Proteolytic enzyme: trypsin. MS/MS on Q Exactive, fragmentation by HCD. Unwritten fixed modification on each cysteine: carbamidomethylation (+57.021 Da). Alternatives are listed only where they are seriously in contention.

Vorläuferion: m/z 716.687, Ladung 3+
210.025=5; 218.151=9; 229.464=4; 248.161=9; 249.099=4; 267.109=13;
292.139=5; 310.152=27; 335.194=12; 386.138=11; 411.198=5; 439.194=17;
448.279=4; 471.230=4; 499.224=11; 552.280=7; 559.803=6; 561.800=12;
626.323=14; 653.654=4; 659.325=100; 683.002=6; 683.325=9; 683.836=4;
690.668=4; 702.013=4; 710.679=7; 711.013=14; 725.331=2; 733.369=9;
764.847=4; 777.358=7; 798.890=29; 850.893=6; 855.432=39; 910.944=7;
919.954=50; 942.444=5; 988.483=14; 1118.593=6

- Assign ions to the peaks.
  y2 = 248.161, y3 = 335.194, y4 = 448.279, y9++ = 561.800, y10++ = 626.323, y11++ = 683.836, y12++ = 733.369, y13++ = 798.890, y14++ = 855.432, y15++ = 919.954, y16++ = 988.483, y16+++ = 659.325, y17+++ = 683.002, b3 = 310.152, b4 = 439.194, b5 = 552.280, b6 = 683.325, b13++ = 777.358, b14++ = 850.893, y15-H2O++ = 910.944, b3-H2O = 292.139, b16-NH3++ = 942.444, a4 = 411.198, precursor-H2O+++ = 710.679, precursor-NH3+++ = 711.013, int HE-H2O = 249.099, int HE = 267.109

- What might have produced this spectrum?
  - TAHEIMVDEERQNFLSTK, near certain, 99%